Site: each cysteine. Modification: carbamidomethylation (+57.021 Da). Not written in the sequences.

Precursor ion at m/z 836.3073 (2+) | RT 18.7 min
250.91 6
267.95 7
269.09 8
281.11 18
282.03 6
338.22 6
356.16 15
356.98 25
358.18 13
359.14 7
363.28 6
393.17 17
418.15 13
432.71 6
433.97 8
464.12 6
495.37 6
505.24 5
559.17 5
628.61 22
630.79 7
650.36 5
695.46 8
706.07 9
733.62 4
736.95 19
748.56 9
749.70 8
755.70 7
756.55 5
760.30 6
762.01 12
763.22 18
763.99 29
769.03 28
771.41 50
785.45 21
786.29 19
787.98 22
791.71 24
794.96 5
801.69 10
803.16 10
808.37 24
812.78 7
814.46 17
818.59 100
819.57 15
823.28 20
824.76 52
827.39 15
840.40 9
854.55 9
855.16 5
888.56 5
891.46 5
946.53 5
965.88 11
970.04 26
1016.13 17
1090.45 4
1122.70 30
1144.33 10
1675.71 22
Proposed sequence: unassigned
Measured neutral mass: 1670.600 Da

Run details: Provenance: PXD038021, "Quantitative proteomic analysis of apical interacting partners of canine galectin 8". The sample derives from Canis lupus familiaris. The enzyme used for digestion was trypsin. Spectra were recorded on LTQ Orbitrap Elite using CID fragmentation. MS2 resolution: low (0.5 m/z tolerance).